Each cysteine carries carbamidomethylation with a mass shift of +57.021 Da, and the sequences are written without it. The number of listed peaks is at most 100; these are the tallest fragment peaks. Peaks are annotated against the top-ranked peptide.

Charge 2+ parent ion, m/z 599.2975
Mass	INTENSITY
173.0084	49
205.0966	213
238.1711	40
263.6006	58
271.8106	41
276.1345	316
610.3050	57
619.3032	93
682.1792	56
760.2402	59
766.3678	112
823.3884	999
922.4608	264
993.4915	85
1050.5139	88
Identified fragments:
m/z 205.0966: b2
m/z 276.1345: b3
m/z 619.3032: y5
m/z 766.3678: y6
m/z 823.3884: y7
m/z 922.4608: y8
m/z 993.4915: y9
m/z 1050.5139: y10
Putative peptide: FGAVGFDESLR (0.99)
Mods: none
Calculated mass: 1196.5826 Da
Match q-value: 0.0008
Stretches of unproven order: D7-R11

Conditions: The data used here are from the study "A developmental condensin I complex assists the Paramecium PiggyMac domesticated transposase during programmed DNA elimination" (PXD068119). Sampled organism(s): Paramecium tetraurelia. The digestion used trypsin. The experiment used timsTOF Pro 2 as its mass spectrometer.